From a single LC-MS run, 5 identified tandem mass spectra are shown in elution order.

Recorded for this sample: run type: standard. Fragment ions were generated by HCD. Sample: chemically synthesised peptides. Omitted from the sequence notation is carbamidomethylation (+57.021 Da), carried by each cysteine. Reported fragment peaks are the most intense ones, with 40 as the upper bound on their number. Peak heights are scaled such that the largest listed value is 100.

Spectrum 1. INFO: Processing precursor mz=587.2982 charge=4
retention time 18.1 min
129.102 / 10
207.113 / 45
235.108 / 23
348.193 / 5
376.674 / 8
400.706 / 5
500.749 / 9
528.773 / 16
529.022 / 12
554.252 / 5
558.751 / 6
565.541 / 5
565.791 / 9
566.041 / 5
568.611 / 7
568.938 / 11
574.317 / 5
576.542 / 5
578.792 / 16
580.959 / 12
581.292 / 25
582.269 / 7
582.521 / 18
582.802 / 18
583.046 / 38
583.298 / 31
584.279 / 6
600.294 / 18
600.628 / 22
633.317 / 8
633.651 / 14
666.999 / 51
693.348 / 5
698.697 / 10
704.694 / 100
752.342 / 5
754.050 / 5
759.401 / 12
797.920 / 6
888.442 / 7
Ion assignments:
ion	m/z
y6	752.342
y6²⁺	376.674
y10²⁺	584.279
y15³⁺	600.294
y16³⁺	633.317
y17³⁺	666.999
y18³⁺	704.694
y18⁴⁺	528.773
y19⁴⁺	565.541
b2	235.108
b3	348.193
b14²⁺	797.920
y1-H2O	129.102
a2	207.113
precursor-NH3⁴⁺	583.046
y18⁴⁺ iso1	529.022
y19⁴⁺ iso1	565.791
y19⁴⁺ iso2	566.041
precursor-NH3⁴⁺ iso1	583.298
y15³⁺ iso1	600.628
y16³⁺ iso1	633.651
Putative peptide: SFLTVHQKTHTGEKPYACNK (confidence 90%)
Modified residues: only the fixed ones | Chemical formula: C103H160N30O31S | Calculated monoisotopic mass: 2345.1586 Da | Explained intensity: 70%

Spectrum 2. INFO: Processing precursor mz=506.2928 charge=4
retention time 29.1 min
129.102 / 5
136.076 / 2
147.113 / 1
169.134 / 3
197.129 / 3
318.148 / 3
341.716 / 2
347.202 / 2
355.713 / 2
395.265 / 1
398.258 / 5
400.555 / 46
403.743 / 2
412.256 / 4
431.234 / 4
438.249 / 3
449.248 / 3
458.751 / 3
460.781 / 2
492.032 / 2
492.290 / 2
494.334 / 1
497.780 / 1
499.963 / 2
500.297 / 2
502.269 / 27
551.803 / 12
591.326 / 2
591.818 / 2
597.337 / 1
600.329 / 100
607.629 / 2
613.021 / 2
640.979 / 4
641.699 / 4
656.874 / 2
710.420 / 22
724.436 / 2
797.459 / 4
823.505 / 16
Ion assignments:
ion	m/z
y9²⁺	458.751
y10²⁺	502.269
y11²⁺	551.803
y12²⁺	600.329
y12³⁺	400.555
y13²⁺	656.874
y13³⁺	438.249
y16²⁺	797.459
y19³⁺	641.699
b6	597.337
b7	710.420
b7²⁺	355.713
b8	823.505
b8²⁺	412.256
b9²⁺	460.781
y12-H2O²⁺	591.326
y12-NH3²⁺	591.818
b7-NH3²⁺	347.202
b8-NH3²⁺	403.743
int(PV-CO)	169.134
int(PV)	197.129
int(PALL)	395.265
Putative peptide: VSNKPALLPVSGGSRLSPSR (confidence 90%)
Modified residues: none | Chemical formula: C87H152N28O27 | Calculated monoisotopic mass: 2021.1382 Da | Explained intensity: 86%

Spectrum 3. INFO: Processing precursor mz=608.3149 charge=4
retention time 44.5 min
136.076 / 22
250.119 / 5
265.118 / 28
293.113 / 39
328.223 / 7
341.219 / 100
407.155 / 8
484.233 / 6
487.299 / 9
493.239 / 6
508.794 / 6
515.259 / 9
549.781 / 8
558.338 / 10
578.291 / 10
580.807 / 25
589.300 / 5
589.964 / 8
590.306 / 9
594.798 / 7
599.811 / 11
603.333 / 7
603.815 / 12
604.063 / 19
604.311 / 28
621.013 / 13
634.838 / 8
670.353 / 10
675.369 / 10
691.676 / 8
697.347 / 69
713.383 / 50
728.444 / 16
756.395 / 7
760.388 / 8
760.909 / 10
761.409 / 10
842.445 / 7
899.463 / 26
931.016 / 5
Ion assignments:
ion	m/z
y3	341.219
y16²⁺	931.016
y16³⁺	621.013
y17³⁺	675.369
y18³⁺	713.383
y19³⁺	756.395
b2	293.113
b3	407.155
b17³⁺	697.347
a2	265.118
precursor-H2O⁴⁺	603.815
precursor-NH3⁴⁺	604.063
imm. Y	136.076
precursor-NH3⁴⁺ iso1	604.311
Putative peptide: YENYTSSFFIRDIIKPDPPK (confidence 90%)
Modified residues: none | Chemical formula: C114H168N26O33 | Calculated monoisotopic mass: 2429.2267 Da | Explained intensity: 62%

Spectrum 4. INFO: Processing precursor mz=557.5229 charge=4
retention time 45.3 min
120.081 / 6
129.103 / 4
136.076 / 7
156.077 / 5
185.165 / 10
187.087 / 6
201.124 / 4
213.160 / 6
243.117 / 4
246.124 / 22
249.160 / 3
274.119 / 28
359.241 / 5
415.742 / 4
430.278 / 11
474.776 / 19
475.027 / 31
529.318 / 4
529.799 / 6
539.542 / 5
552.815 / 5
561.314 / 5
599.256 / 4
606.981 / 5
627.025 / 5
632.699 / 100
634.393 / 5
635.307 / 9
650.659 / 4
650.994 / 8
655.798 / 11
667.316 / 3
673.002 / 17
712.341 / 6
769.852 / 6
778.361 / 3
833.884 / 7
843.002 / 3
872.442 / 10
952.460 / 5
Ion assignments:
ion	m/z
y3	359.241
y4	430.278
y5	561.314
b11²⁺	599.256
b12²⁺	655.798
b13²⁺	712.341
b14²⁺	769.852
b15²⁺	833.884
Putative peptide: TDDSHARGNWGLLDQMAALR (confidence 90%)
Modified residues: none | Chemical formula: C93H147N31O31S | Calculated monoisotopic mass: 2226.0600 Da | Explained intensity: 13%

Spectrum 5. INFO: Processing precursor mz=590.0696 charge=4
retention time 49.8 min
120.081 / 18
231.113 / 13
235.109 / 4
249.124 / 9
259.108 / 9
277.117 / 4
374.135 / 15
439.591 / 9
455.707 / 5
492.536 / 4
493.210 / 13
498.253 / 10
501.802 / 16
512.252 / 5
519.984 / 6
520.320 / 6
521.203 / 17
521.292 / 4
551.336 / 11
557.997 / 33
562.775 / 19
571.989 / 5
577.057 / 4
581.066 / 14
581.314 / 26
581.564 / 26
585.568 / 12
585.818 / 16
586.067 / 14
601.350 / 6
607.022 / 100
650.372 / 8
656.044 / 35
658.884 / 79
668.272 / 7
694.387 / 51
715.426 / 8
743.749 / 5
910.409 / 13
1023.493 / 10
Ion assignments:
ion	m/z
y9²⁺	501.802
y10²⁺	551.336
y12²⁺	658.884
y12³⁺	439.591
y13²⁺	715.426
y14³⁺	519.984
y15³⁺	557.997
y16³⁺	607.022
y17³⁺	656.044
y18³⁺	694.387
b2	277.117
y12-NH3²⁺	650.372
b2-H2O	259.108
b3-H2O	374.135
b4-H2O	521.203
b5-H2O	668.272
b7-H2O	910.409
b7-H2O²⁺	455.707
b8-H2O	1023.493
b8-H2O²⁺	512.252
b9-H2O²⁺	562.775
a2	249.124
precursor-H2O⁴⁺	585.568
precursor-NH3⁴⁺	585.818
imm. F	120.081
y14³⁺ iso1	520.320
precursor-NH3⁴⁺ iso1	586.067
Putative peptide: EFDFFNKITNVSAVIKPYPK (confidence 90%)
Modified residues: none | Chemical formula: C113H169N25O30 | Calculated monoisotopic mass: 2356.2467 Da | Explained intensity: 80%